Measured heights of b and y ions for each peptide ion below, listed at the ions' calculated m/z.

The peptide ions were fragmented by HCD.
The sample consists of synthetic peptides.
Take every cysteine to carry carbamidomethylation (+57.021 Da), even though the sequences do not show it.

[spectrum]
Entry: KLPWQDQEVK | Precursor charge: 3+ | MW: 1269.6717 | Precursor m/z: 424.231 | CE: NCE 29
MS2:
147.113 [49] "y1"
242.186 [26] "b2"
246.181 [41] "y2"
263.163 [19] "b4(2+)"
339.239 [13] "b3"
375.224 [13] "y3"
503.282 [25] "y4"
515.254 [18] "y8(2+)"
525.318 [12] "b4"
562.790 [10] "b9(2+)"
618.309 [100] "y5"
746.368 [21] "y6"
932.447 [7] "y7"

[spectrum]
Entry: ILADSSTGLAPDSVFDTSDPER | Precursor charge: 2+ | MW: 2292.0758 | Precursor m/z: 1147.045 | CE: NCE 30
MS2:
175.119 [8] "y1"
227.175 [18] "b2"
298.213 [2] "b3"
401.214 [100] "y3"
413.239 [6] "b4"
500.271 [4] "b5"
516.241 [3] "y4"
603.273 [6] "y5"
704.321 [27] "y6"
745.373 [12] "b8"
819.348 [9] "y7"
858.457 [7] "b9"
929.494 [6] "b10"
966.416 [16] "y8"
1065.485 [2] "y9"
1152.517 [20] "y10"
1267.544 [4] "y11"
1364.596 [93] "y12"
1435.634 [36] "y13"
1548.718 [6] "y14"
1605.739 [9] "y15"
1706.787 [4] "y16"

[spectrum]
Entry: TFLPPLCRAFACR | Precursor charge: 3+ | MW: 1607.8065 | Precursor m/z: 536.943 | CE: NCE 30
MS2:
175.119 [2] "y1"
249.123 [20] "b2"
362.207 [2] "b3"
575.784 [23] "y9(2+)"
624.310 [100] "y10(2+)"
680.852 [42] "y11(2+)"
754.387 [2] "y12(2+)"

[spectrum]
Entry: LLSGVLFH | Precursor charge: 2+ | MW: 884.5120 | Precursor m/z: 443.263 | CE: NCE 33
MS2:
156.077 [100] "y1"
227.175 [20] "b2"
303.145 [57] "y2"
416.229 [17] "y3"
515.298 [4] "y4"
572.319 [11] "y5"
659.351 [45] "y6"
772.435 [8] "y7"

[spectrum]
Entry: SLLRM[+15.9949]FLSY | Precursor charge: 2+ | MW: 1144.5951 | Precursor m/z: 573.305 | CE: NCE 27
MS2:
182.081 [51] "y1"
201.123 [14] "b2"
269.113 [81] "y2"
314.207 [1] "b3"
382.197 [2] "y3"
382.710 [10] "b6(2+)"
439.252 [7] "b7(2+)"
470.309 [7] "b4"
482.768 [20] "b8(2+)"
617.344 [4] "b5"
764.412 [40] "b6"
832.402 [6] "y6"
877.496 [100] "b7"
945.486 [18] "y7"
964.528 [38] "b8"

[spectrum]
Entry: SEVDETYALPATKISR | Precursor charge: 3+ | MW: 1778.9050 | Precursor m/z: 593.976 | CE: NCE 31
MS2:
175.119 [2] "y1"
217.082 [57] "b2"
262.151 [2] "y2"
316.150 [5] "b3"
375.235 [3] "y3"
386.737 [25] "y7(2+)"
431.177 [2] "b4"
443.279 [7] "y8(2+)"
478.798 [5] "y9(2+)"
503.330 [3] "y4"
560.330 [10] "y10(2+)"
604.378 [5] "y5"
610.854 [12] "y11(2+)"
661.268 [2] "b6"
732.888 [20] "y13(2+)"
772.468 [100] "y7"
782.422 [16] "y14(2+)"
885.552 [19] "y8"
956.589 [20] "y9"
1119.652 [7] "y10"
1220.700 [2] "y11"

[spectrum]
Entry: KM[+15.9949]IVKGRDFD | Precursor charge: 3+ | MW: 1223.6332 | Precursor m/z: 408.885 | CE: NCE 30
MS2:
134.045 [26] "y1"
195.114 [6] "b3(2+)"
276.138 [8] "b2"
281.113 [11] "y2"
369.182 [9] "y6(2+)"
389.222 [18] "b3"
418.717 [25] "y7(2+)"
472.771 [9] "b8(2+)"
475.259 [9] "y8(2+)"
488.290 [7] "b4"
548.776 [29] "y9(2+)"
552.241 [6] "y4"
609.263 [100] "y5"
737.358 [45] "y6"
836.426 [18] "y7"

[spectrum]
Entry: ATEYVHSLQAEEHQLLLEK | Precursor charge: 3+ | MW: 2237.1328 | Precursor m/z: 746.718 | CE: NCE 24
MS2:
147.113 [14] "y1"
173.092 [18] "b2"
276.155 [12] "y2"
302.135 [14] "b3"
389.239 [9] "y3"
440.766 [12] "y7(2+)"
465.198 [18] "b4"
502.324 [4] "y4"
505.287 [9] "y8(2+)"
515.254 [4] "b9(2+)"
550.772 [2] "b10(2+)"
564.266 [13] "b5"
569.809 [3] "y9(2+)"
605.327 [5] "y10(2+)"
615.293 [3] "b11(2+)"
615.408 [7] "y5"
669.357 [5] "y11(2+)"
679.815 [2] "b12(2+)"
701.325 [12] "b6"
725.899 [7] "y12(2+)"
743.466 [11] "y6"
748.344 [10] "b13(2+)"
769.415 [39] "y13(2+)"
788.357 [3] "b7"
812.374 [9] "b14(2+)"
837.944 [100] "y14(2+)"
868.916 [13] "b15(2+)"
880.525 [12] "y7"
887.478 [38] "y15(2+)"
901.441 [4] "b8"
925.458 [22] "b16(2+)"
969.010 [31] "y16(2+)"
982.000 [15] "b17(2+)"
1009.568 [5] "y8"
1029.500 [3] "b9"
1033.531 [28] "y17(2+)"
1046.521 [19] "b18(2+)"
1084.055 [2] "y18(2+)"
1100.537 [3] "b10"
1138.610 [3] "y9"
1209.647 [4] "y10"
1229.580 [4] "b11"
1358.622 [5] "b12"

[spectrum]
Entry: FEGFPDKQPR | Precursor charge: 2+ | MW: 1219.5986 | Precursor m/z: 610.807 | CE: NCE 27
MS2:
175.119 [2] "y1"
272.172 [6] "y2"
277.118 [24] "b2"
334.140 [34] "b3"
370.706 [23] "y6(2+)"
400.230 [3] "y3"
444.240 [6] "y7(2+)"
472.751 [29] "y8(2+)"
481.208 [7] "b4"
528.325 [17] "y4"
537.272 [15] "y9(2+)"
643.352 [4] "y5"
693.288 [2] "b6"
740.405 [100] "y6"
887.473 [3] "y7"
944.495 [30] "y8"
949.441 [3] "b8"
1073.537 [3] "y9"